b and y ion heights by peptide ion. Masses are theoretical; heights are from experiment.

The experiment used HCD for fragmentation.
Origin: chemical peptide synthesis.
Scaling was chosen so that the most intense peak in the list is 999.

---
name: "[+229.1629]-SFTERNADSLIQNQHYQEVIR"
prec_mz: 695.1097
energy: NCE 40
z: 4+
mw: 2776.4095
productMz: [175.119, 288.203, 317.202, 387.271, 425.735, 464.271, 472.751, 482.756, 516.314, 518.275, 565.318, 575.788, 593.802, 605.311, 619.304, 643.326, 644.373, 657.668, 675.846, 712.022, 714.373, 732.388, 754.708, 796.418, 797.722, 807.436, 850.462, 853.439, 917.468, 944.495, 964.505, 1072.553, 1150.569, 1186.596, 1237.601, 1314.655, 1350.685, 1463.769]
y: [569, 80, 70, 170, 90, 80, 130, 50, 320, 40, 90, 879, 10, 100, 789, 60, 460, 50, 939, 20, 20, 509, 20, 370, 20, 999, 30, 310, 190, 529, 50, 110, 90, 140, 60, 60, 80, 40]
ion: ["y1+", "y2+", "b1+", "y3+", "b5++", "b2+", "y7++", "b6++", "y4+", "b7++", "b3+", "b8++", "y9++", "y15+++", "b9++", "y16+++", "y5+", "b15+++", "b10++", "b16+++", "y11++", "b11++", "b17+++", "b12++", "b18+++", "y6+", "b5+", "b13++", "b14++", "y7+", "b6+", "y8+", "b8+", "y9+", "b9+", "y10+", "b10+", "b11+"]

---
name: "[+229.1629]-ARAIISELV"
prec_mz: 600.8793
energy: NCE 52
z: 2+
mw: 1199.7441
productMz: [118.086, 231.170, 301.207, 321.218, 377.760, 421.276, 457.308, 485.798, 528.346, 641.430, 754.514, 841.546, 970.588]
y: [500, 549, 849, 699, 250, 399, 999, 100, 649, 600, 150, 250, 100]
ion: ["y1+", "y2+", "b1+", "b4++", "b5++", "b6++", "b2+", "b7++", "b3+", "b4+", "b5+", "b6+", "b7+"]

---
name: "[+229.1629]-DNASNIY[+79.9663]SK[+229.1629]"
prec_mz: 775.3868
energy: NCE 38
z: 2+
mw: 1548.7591
productMz: [345.197, 376.276, 459.240, 463.308, 530.277, 617.309, 706.337, 731.352, 819.422, 844.436, 933.464, 1020.496, 1087.466, 1091.534, 1205.577]
y: [999, 679, 529, 609, 420, 450, 669, 869, 300, 360, 270, 390, 260, 170, 210]
ion: ["b1+", "y1+", "b2+", "y2+", "b3+", "b4+", "y3+", "b5+", "y4+", "b6+", "y5+", "y6+", "b7+", "y7+", "y8+"]

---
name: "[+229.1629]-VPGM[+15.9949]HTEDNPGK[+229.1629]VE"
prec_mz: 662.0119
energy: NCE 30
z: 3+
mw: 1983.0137
productMz: [148.060, 329.239, 379.734, 384.207, 434.731, 436.756, 483.313, 499.252, 556.766, 604.387, 609.314, 613.787, 630.348, 677.844, 690.824, 758.461, 767.407, 828.398, 868.455, 869.453, 872.504, 987.531, 1112.524, 1116.573, 1217.621, 1226.567]
y: [20, 240, 500, 240, 380, 40, 30, 260, 589, 70, 30, 929, 220, 80, 20, 999, 90, 120, 10, 10, 240, 170, 10, 120, 70, 50]
ion: ["y1+", "b1+", "y5++", "b5++", "b6++", "y6++", "b3+", "b7++", "b8++", "y3+", "y9++", "b9++", "b4+", "y10++", "b11++", "y5+", "b5+", "y13++", "b6+", "b12++", "y6+", "y7+", "b8+", "y8+", "y9+", "b9+"]

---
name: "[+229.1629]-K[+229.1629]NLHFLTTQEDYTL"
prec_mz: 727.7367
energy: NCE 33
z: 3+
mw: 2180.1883
productMz: [132.102, 233.150, 294.218, 351.239, 396.213, 407.781, 476.311, 549.845, 587.428, 606.387, 656.911, 701.471, 707.435, 771.464, 814.555, 835.985, 893.499, 951.614, 975.030, 1098.682, 1211.766]
y: [90, 460, 10, 20, 20, 70, 519, 599, 30, 669, 380, 30, 190, 200, 50, 160, 999, 60, 60, 30, 20]
ion: ["y1+", "y2+", "b1++", "b2++", "y3+", "b3++", "b4++", "b5++", "b1+", "b6++", "b7++", "b2+", "b8++", "b9++", "b3+", "b10++", "b11++", "b4+", "b12++", "b5+", "b6+"]

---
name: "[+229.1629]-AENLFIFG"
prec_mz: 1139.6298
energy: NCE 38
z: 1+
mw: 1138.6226
productMz: [223.108, 301.207, 430.250, 544.293, 657.377, 804.445, 917.529]
y: [20, 310, 509, 999, 579, 270, 30]
ion: ["y2+", "b1+", "b2+", "b3+", "b4+", "b5+", "b6+"]

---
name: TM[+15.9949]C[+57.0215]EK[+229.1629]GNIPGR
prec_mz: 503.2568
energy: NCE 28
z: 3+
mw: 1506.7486
productMz: [175.119, 249.090, 329.193, 409.121, 442.277, 448.214, 476.725, 485.803, 533.747, 550.325, 556.320, 590.289, 613.342, 630.340, 667.326, 703.858]
y: [70, 140, 240, 30, 60, 80, 30, 180, 60, 150, 40, 60, 150, 999, 30, 50]
ion: ["y1+", "b2+", "y3+", "b3+", "y4+", "b5++", "b6++", "y7++", "b7++", "y8++", "y5+", "b8++", "y6+", "y9++", "b10++", "y10++"]

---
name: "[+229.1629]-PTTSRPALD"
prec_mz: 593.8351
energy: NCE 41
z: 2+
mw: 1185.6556
productMz: [134.045, 247.129, 386.729, 415.219, 428.271, 470.774, 527.316, 529.318, 571.320, 616.350, 658.352, 759.400, 772.451, 860.447, 869.504]
y: [67, 433, 833, 633, 566, 533, 400, 999, 233, 866, 366, 400, 133, 599, 466]
ion: ["y1+", "y2+", "b5++", "y4+", "b2+", "b7++", "b8++", "b3+", "y5+", "b4+", "y6+", "y7+", "b5+", "y8+", "b6+"]

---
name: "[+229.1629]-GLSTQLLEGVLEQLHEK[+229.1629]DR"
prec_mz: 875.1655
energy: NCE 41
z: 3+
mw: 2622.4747
productMz: [175.119, 287.192, 290.146, 324.206, 400.276, 457.256, 487.308, 513.798, 588.355, 647.404, 716.414, 776.446, 829.498, 913.505, 942.582, 1026.589, 1071.625, 1128.646, 1154.648, 1227.715, 1283.691, 1396.775, 1552.865]
y: [340, 310, 40, 20, 270, 20, 370, 20, 330, 100, 999, 100, 549, 110, 160, 80, 90, 200, 40, 60, 50, 100, 50]
ion: ["y1+", "b1+", "y2+", "y3++", "b2+", "y5++", "b3+", "y6++", "b4+", "y3+", "b5+", "y4+", "b6+", "y5+", "b7+", "y6+", "b8+", "b9+", "y7+", "b10+", "y8+", "y9+", "y11+"]

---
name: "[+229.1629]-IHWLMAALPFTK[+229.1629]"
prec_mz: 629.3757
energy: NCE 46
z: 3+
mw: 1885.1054
productMz: [240.660, 333.700, 343.254, 361.226, 376.276, 390.242, 455.762, 477.323, 480.313, 491.281, 624.392, 666.393, 721.445, 779.477, 834.529, 910.517, 981.554]
y: [40, 689, 220, 10, 140, 440, 110, 330, 999, 40, 220, 280, 310, 170, 10, 80, 40]
ion: ["b2++", "b3++", "b1+", "y4++", "y1+", "b4++", "b5++", "y2+", "b2+", "b6++", "y3+", "b3+", "y4+", "b4+", "y5+", "b5+", "b6+"]

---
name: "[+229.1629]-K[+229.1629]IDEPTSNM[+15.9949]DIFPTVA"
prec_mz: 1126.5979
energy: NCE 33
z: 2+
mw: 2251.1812
productMz: [189.123, 290.171, 387.224, 534.292, 587.428, 672.382, 700.512, 745.900, 762.403, 803.413, 815.539, 859.955, 933.490, 944.582, 1142.682, 1229.714, 1343.757, 1605.819, 1718.904]
y: [70, 40, 390, 140, 100, 100, 60, 60, 30, 999, 390, 360, 160, 170, 30, 20, 30, 30, 10]
ion: ["y2+", "y3+", "y4+", "y5+", "b1+", "b8++", "b2+", "b9++", "y7+", "b10++", "b3+", "b11++", "b12++", "b4+", "b6+", "b7+", "b8+", "b10+", "b11+"]

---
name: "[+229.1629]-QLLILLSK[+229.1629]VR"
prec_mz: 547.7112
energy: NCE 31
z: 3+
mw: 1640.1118
productMz: [175.119, 274.187, 358.229, 359.742, 416.284, 471.313, 472.826, 529.368, 584.397, 585.910, 642.452, 684.473, 697.481, 718.477, 734.007, 810.565, 831.561, 923.649, 944.645, 1057.729]
y: [799, 80, 300, 70, 120, 340, 170, 150, 689, 260, 579, 609, 869, 220, 999, 509, 280, 80, 190, 100]
ion: ["y1+", "y2+", "b1+", "y4++", "y5++", "b2+", "y6++", "y7++", "b3+", "y8++", "y9++", "b8++", "b4+", "y4+", "b9++", "b5+", "y5+", "b6+", "y6+", "y7+"]

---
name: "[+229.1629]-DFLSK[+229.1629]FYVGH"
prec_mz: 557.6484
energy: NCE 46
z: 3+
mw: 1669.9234
productMz: [156.077, 213.098, 312.167, 345.197, 492.266, 525.323, 598.858, 605.350, 680.389, 692.382, 729.924]
y: [999, 490, 40, 310, 240, 639, 400, 160, 130, 100, 20]
ion: ["y1+", "y2+", "y3+", "b1+", "b2+", "b5++", "b6++", "b3+", "b7++", "b4+", "b8++"]

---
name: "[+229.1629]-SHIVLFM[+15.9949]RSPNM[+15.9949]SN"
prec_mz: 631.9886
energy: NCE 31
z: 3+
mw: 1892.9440
productMz: [133.061, 220.093, 227.634, 284.176, 317.202, 333.710, 367.128, 390.252, 454.261, 463.787, 481.171, 537.304, 558.234, 567.345, 578.224, 614.776, 615.355, 658.871, 665.256, 666.414, 707.397, 764.419, 779.498, 821.357, 837.937, 881.453, 926.566, 968.392, 1115.461, 1228.545]
y: [280, 260, 110, 689, 40, 919, 70, 390, 999, 50, 10, 30, 20, 559, 80, 10, 180, 190, 40, 320, 10, 340, 110, 70, 140, 40, 10, 70, 80, 60]
ion: ["y1+", "y2+", "b2++", "b3++", "b1+", "b4++", "y3+", "b5++", "b2+", "b6++", "y4+", "b7++", "y9++", "b3+", "y5+", "y10++", "b8++", "b9++", "y6+", "b4+", "b10++", "b11++", "b5+", "y7+", "b12++", "b13++", "b6+", "y8+", "y9+", "y10+"]